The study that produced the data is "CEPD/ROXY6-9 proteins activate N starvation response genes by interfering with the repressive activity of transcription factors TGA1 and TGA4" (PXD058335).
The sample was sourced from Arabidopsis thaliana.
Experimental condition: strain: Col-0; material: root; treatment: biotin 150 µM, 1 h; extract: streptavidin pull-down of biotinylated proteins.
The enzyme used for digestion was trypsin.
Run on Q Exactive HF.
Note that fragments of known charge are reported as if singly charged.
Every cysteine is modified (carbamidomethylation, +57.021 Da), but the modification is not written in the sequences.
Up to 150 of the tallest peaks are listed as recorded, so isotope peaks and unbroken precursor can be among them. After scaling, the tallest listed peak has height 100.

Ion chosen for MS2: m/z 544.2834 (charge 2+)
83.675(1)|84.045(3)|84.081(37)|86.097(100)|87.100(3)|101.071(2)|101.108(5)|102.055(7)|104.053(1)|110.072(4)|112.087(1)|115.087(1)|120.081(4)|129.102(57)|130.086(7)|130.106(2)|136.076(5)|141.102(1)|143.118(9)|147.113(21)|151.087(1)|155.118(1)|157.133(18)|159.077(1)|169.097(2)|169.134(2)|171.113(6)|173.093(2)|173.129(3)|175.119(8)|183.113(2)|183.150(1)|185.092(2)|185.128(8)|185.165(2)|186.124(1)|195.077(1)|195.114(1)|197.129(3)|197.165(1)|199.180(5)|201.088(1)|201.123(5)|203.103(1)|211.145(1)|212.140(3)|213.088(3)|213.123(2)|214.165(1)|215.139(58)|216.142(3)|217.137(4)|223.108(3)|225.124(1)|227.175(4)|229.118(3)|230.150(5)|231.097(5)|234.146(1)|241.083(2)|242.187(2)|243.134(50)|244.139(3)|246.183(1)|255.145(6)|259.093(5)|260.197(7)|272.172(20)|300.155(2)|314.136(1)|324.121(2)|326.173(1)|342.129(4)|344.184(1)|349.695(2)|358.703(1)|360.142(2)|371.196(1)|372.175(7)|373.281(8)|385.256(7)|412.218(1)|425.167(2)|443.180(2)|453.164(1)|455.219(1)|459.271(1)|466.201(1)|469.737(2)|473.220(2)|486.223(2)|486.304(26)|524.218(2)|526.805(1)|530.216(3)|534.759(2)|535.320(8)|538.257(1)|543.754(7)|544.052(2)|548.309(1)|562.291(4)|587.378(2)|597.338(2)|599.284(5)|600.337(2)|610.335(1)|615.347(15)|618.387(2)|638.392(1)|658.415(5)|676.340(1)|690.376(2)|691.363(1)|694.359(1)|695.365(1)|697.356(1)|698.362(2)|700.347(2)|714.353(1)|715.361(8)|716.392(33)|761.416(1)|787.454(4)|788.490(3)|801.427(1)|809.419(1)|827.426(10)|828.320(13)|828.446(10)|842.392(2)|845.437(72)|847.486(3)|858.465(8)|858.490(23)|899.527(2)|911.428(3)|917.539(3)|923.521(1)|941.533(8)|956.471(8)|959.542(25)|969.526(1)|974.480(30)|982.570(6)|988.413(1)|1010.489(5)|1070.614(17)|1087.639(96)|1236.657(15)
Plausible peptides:
#1 IEETETLPR | 99%
Molecular formula: C46H78N12O18
Theoretical neutral mass: 1086.5557 Da
Error: -3.2 ppm
Share of listed intensity explained: 45%
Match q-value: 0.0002
Observed mass: 1086.552 Da
Interpreted peaks:
84.05 Imm-E-H2O
86.10 Imm-L/I
87.10 Imm-L/I isotope
102.06 Imm-E
112.09 Imm-R-NH3
175.12 y1
183.15 int LP-CO
203.10 int ET-CO
211.15 int LP
213.09 int ET-H2O
215.14 a2
216.14 a2 isotope
225.12 b2-H2O
231.10 int ET
241.08 int EE-H2O
243.13 b2
244.14 b2 isotope
255.15 y2-NH3
259.09 int EE
272.17 y2
342.13 int EET-H2O
344.18 a3
349.70 y6-H2O++
358.70 y6++
360.14 int EET
372.18 b3
385.26 y3
455.22 b4-H2O
473.22 b4
486.30 y4
597.34 y5-H2O
615.35 y5
716.39 y6
827.43 y7-H2O
845.44 y7
956.47 y8-H2O
974.48 y8